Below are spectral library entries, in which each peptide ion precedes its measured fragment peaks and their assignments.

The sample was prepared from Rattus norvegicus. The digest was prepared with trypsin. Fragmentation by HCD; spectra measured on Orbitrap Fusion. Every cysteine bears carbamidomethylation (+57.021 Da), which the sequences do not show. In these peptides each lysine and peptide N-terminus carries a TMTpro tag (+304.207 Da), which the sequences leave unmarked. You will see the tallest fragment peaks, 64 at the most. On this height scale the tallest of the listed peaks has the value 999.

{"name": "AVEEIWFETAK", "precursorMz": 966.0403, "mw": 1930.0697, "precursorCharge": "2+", "mzs": [120.081, 136.076, 159.092, 169.133, 171.121, 172.118, 173.500, 174.131, 175.119, 177.141, 178.138, 197.129, 230.170, 233.180, 305.215, 323.225, 328.198, 348.257, 369.178, 376.252, 388.288, 418.299, 420.241, 434.257, 451.320, 452.284, 458.309, 475.320, 498.218, 508.341, 522.357, 550.316, 587.351, 596.336, 597.339, 604.362, 611.302, 623.404, 624.330, 625.334, 635.404, 705.410, 733.405, 743.768, 752.446, 771.436, 818.496, 846.489, 877.495, 899.515, 955.519, 956.523, 1032.567, 1054.588, 1055.592, 1085.595, 1086.599, 1180.636, 1309.683, 1754.949, 1755.949, 1758.958, 1759.962, 1760.966], "intensities": [206, 116, 126, 84, 156, 166, 677, 94, 282, 118, 141, 165, 564, 221, 689, 112, 112, 347, 98, 737, 178, 180, 280, 116, 962, 99, 230, 338, 83, 139, 248, 97, 779, 86, 92, 269, 102, 221, 83, 124, 131, 99, 643, 92, 146, 83, 94, 381, 130, 157, 181, 185, 147, 759, 999, 113, 220, 131, 85, 291, 344, 263, 350, 536], "label": ["F immonium", "", "W immonium", "", "", "", "", "", "", "", "", "", "", "", "cleaved tag", "", "", "a1", "", "b1", "", "", "", "", "y1", "", "", "b2", "", "", "y2", "", "", "", "", "b3", "", "y3", "", "", "", "a4", "b4", "", "y4", "", "a5", "b5", "", "y5", "", "", "b6", "", "", "y6", "", "", "", "", "", "", "", ""]}
How sure: confident, 99%

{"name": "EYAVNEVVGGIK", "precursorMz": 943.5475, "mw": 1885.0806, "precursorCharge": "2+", "mzs": [136.076, 159.092, 173.150, 173.502, 175.119, 230.170, 232.177, 233.180, 244.093, 248.194, 251.204, 276.216, 305.215, 323.225, 343.161, 348.257, 388.288, 406.262, 418.298, 424.288, 434.257, 442.229, 450.316, 451.320, 452.283, 508.340, 513.266, 564.404, 569.326, 597.320, 621.426, 640.362, 663.400, 668.358, 677.445, 678.447, 680.393, 739.431, 767.426, 777.516, 787.499, 833.434, 865.449, 875.528, 876.582, 881.469, 898.460, 935.037, 982.517, 1005.627, 1010.511, 1081.584, 1109.579, 1119.670, 1208.647, 1218.738, 1265.672, 1289.779, 1322.690, 1435.777, 1724.955, 1725.947, 1728.959, 1729.965], "intensities": [36, 44, 39, 198, 50, 461, 106, 145, 76, 33, 33, 55, 371, 37, 90, 59, 140, 168, 35, 34, 696, 38, 37, 999, 48, 33, 35, 182, 118, 447, 276, 66, 40, 695, 44, 824, 43, 94, 502, 414, 43, 33, 54, 59, 137, 303, 53, 52, 113, 70, 585, 83, 371, 124, 228, 58, 84, 39, 65, 38, 38, 94, 63, 85], "label": ["Y immonium", "", "", "", "", "", "", "", "internal NE", "", "", "", "cleaved tag", "", "internal VNE", "", "", "a1", "", "", "b1", "internal VNEV", "", "y1", "", "", "", "y2", "a2", "b2", "y3", "a3", "", "b3", "", "y4", "", "a4", "b4", "y5", "", "", "", "", "y6", "b5", "", "precursor-NH3²⁺", "a6", "y7", "b6", "a7", "b7", "y8", "b8", "y9", "b9", "y10", "b10", "b11", "", "", "", ""]}
How sure: confident, 99%